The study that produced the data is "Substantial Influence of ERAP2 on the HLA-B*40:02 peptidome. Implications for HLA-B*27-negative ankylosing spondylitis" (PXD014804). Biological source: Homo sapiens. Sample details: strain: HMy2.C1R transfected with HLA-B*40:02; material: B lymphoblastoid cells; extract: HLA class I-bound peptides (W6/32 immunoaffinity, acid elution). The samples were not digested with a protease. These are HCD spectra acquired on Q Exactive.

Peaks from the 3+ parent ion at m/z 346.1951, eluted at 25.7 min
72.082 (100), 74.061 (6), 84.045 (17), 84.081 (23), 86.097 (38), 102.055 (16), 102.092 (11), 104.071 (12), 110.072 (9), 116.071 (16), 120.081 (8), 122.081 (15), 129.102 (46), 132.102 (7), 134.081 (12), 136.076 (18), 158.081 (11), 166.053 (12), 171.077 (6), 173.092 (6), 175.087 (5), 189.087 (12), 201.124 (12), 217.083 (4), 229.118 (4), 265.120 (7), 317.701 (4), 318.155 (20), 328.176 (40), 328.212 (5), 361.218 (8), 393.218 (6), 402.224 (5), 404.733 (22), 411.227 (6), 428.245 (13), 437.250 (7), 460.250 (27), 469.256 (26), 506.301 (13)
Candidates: {"VESSKLKVM[+15.9949]": "99%"}
Modifications: oxidation on M9
Molecular formula: C44H81N11O15S
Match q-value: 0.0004
Source protein: Melanoma-associated antigen H1 (MAGEH1, Q9H213)
Protein's organism: Homo sapiens
Observed mass: 1035.563 Da
Identified fragments: 72.08 [immonium V] | 84.05 [immonium E-H2O] | 84.08 [immonium K-NH3] | 86.10 [immonium L/I] | 102.06 [immonium E] | 166.05 [y1] | 189.09 [int ES-CO] | 201.12 [a2] | 217.08 [int ES] | 229.12 [b2] | 265.12 [y2] | 317.70 [y5++] | 361.22 [y6++] | 393.22 [y3] | 404.73 [y7++] | 460.25 [y8-H2O++] | 469.26 [y8++] | 506.30 [y4]